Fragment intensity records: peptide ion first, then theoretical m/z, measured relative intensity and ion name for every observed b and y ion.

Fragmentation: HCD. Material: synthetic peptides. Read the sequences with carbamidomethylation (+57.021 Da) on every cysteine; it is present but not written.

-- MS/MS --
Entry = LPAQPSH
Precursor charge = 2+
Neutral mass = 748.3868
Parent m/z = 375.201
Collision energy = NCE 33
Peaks
156.0768 -> I=1.00 y1
243.1088 -> I=0.11 y2
318.6586 -> I=0.31 y6^2+
340.1616 -> I=0.42 y3
468.2201 -> I=0.04 y4
539.2573 -> I=0.14 y5
636.3100 -> I=0.09 y6

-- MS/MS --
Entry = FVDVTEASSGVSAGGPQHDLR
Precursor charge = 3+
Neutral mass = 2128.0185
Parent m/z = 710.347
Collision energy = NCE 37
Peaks
175.1190 -> I=0.18 y1
247.1441 -> I=0.55 b2
288.2030 -> I=0.99 y2
362.1711 -> I=0.92 b3
383.2037 -> I=0.07 y6^2+
403.2299 -> I=0.16 y3
411.7145 -> I=0.07 y7^2+
440.2252 -> I=0.08 y8^2+
461.2395 -> I=0.03 b4
475.7438 -> I=0.06 y9^2+
519.2598 -> I=0.16 y10^2+
540.2889 -> I=0.18 y4
562.2871 -> I=0.02 b5
568.7940 -> I=0.03 y11^2+
597.3047 -> I=0.14 y12^2+
640.8207 -> I=0.06 y13^2+
668.3475 -> I=0.04 y5
684.3367 -> I=0.07 y14^2+
691.3297 -> I=0.01 b6
719.8553 -> I=0.08 y15^2+
762.3668 -> I=0.02 b7
765.4002 -> I=0.23 y6
784.3766 -> I=0.02 y16^2+
822.4217 -> I=0.20 y7
834.9005 -> I=0.06 y17^2+
849.3989 -> I=0.02 b8
879.4431 -> I=0.66 y8
941.9481 -> I=0.02 y19^2+
950.4802 -> I=0.35 y9
993.4524 -> I=0.03 b10
1037.5123 -> I=1.00 y10
1136.5807 -> I=0.13 y11
1193.6022 -> I=0.28 y12
1280.6342 -> I=0.21 y13
1367.6663 -> I=0.22 y14
1438.7034 -> I=0.12 y15
1567.7460 -> I=0.02 y16

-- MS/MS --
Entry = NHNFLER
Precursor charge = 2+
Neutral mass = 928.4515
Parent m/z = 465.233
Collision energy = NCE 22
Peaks
175.1190 -> I=0.16 y1
252.1091 -> I=0.87 b2
304.1616 -> I=0.05 y2
366.1520 -> I=0.09 b3
408.2116 -> I=0.75 y6^2+
417.2456 -> I=0.09 y3
513.2205 -> I=0.06 b4
564.3140 -> I=0.28 y4
626.3045 -> I=0.04 b5
678.3569 -> I=1.00 y5
755.3471 -> I=0.06 b6
815.4158 -> I=0.01 y6